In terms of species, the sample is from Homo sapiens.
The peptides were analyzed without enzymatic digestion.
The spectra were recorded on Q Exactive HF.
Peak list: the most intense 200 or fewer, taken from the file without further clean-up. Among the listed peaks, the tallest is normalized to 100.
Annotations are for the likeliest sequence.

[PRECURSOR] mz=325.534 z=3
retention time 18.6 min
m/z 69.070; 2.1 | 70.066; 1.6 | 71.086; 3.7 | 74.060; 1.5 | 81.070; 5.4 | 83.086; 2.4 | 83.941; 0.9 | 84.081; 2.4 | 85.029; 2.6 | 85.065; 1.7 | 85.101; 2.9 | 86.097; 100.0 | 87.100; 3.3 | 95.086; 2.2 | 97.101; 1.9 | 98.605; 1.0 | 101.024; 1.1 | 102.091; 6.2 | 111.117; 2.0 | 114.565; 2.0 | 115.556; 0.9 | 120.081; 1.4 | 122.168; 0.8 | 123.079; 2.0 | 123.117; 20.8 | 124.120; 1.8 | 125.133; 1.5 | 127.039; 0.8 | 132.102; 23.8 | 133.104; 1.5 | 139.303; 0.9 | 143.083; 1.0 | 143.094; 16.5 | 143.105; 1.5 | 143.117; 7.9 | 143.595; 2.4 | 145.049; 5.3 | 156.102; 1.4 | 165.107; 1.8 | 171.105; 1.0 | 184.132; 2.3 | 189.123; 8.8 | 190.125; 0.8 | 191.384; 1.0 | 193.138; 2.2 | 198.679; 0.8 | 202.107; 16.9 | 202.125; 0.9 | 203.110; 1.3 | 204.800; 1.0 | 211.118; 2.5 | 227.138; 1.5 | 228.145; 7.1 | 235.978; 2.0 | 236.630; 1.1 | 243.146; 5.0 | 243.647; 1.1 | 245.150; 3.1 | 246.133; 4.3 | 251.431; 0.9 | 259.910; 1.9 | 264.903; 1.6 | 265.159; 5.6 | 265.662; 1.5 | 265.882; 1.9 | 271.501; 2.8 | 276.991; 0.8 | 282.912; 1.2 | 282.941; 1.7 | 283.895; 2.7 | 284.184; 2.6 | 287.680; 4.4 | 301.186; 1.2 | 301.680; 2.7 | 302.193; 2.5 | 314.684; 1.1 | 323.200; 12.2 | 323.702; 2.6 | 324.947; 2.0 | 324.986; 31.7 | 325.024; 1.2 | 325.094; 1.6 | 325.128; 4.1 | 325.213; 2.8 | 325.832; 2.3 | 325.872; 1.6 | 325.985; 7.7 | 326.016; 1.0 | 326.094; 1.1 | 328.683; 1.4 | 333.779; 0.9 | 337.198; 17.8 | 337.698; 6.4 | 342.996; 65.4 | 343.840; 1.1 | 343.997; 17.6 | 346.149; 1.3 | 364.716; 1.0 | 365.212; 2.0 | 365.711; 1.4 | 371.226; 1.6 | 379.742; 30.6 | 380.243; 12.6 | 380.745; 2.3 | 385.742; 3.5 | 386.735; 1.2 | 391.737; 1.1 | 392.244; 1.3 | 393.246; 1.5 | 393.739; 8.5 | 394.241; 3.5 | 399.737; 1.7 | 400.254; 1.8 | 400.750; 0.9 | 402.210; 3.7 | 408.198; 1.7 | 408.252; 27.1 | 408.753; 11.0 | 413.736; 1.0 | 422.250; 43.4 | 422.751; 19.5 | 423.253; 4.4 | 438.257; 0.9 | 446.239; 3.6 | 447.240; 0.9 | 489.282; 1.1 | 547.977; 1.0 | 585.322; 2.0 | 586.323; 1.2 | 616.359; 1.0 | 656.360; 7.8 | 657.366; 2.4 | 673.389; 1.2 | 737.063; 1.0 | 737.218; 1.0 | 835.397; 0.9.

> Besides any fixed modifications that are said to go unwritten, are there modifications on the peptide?
No reportable modification.

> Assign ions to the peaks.
mz,ion
86.097,Imm-L/I
87.100,Imm-L/I isotope
120.081,Imm-F
132.102,y1
133.104,y1 isotope
189.123,y2
190.125,y2 isotope
211.118,b2-NH3
228.145,b2
301.680,b5^2
328.683,b6-NH3^2
337.198,b6^2
337.698,b6^2 isotope
393.739,b7^2
394.241,b7^2 isotope
413.736,b8-NH3^2
422.250,b8^2
422.751,b8^2 isotope
423.253,b8^2 2nd isotope
438.257,b4-NH3
585.322,b5-NH3
586.323,b5-NH3 isotope
656.360,b6-NH3
657.366,b6-NH3 isotope
673.389,b6

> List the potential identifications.
  ARARFALGL [very strong, 99%]